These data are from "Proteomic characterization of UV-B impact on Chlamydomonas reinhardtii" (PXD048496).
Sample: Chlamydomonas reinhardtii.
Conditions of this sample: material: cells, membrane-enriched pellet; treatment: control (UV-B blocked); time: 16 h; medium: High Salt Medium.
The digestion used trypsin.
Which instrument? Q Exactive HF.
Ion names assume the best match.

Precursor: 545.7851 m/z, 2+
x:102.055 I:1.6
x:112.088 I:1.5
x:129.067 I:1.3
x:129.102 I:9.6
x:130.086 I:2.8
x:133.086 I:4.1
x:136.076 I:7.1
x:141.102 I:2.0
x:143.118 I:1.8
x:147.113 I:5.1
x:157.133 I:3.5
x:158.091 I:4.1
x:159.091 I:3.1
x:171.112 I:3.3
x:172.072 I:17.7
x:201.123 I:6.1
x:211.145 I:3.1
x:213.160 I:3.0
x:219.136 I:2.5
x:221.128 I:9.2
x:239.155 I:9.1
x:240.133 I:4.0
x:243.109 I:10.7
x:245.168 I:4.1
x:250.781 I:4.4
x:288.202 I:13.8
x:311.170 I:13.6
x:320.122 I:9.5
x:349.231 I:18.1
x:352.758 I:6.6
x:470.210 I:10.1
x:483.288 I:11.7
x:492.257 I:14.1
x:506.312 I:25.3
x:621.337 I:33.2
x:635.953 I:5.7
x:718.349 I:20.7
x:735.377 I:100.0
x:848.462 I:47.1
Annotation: 112.088 imm. R-NH3 | 158.091 y1-NH3 | 172.072 b2 | 243.109 b3 | 311.170 y5(2+) | 506.312 y4 | 621.337 y5 | 718.349 y6-NH3 | 735.377 y6 | 848.462 y7
Best hit: GNALNDLFAR (99%)
Calculated monoisotopic mass: 1089.5567 Da
Mass error: -1.0 ppm
From protein: Sas10 C-terminal domain-containing protein (CHLRE_09g394399v5, A0A2K3DEF5)
Species: Chlamydomonas reinhardtii
Precursor neutral mass: 1089.556 Da
Stretches of unproven order: G1-N2, L7-R10